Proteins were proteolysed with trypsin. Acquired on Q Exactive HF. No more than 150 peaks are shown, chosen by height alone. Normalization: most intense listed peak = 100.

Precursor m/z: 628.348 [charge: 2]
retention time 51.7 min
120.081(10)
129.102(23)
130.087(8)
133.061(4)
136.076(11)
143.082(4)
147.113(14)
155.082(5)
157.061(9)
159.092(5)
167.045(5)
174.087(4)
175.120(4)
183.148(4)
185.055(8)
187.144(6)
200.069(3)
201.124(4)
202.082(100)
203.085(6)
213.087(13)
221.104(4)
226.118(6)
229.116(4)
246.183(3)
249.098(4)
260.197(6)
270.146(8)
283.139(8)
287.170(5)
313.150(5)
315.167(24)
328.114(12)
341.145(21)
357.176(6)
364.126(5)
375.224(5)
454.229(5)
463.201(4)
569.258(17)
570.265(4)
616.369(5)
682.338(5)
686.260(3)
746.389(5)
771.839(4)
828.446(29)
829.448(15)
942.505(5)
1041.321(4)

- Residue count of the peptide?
  Residues: 11.

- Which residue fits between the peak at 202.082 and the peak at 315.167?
  The match is leucine or isoleucine (L/I): gap 113.085, residue mass 113.084.

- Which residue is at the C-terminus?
  Lysine, written K.

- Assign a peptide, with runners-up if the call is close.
  - SNIIPDQLDLK (secure)

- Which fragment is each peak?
  y1-18 129.102 | y1-17 130.087 | y1 147.113 | a2 174.087 | b2-17 185.055 | int(LD-28) 201.124 | b2 202.082 | b2 M+1 203.085 | int(PD) 213.087 | int(LD) 229.116 | y2 260.197 | a3 287.170 | b3 315.167 | int(PDQ) 341.145 | int(DQL) 357.176 | y3 375.224 | int(IPDQ) 454.229 | int(PDQLD) 569.258 | int(PDQLD) M+1 570.265 | y5 616.369 | int(PDQLDL) 682.338 | y7 828.446 | y7 M+1 829.448

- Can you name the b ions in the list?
  b2 and b3.

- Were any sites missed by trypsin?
  Missed cleavages: none.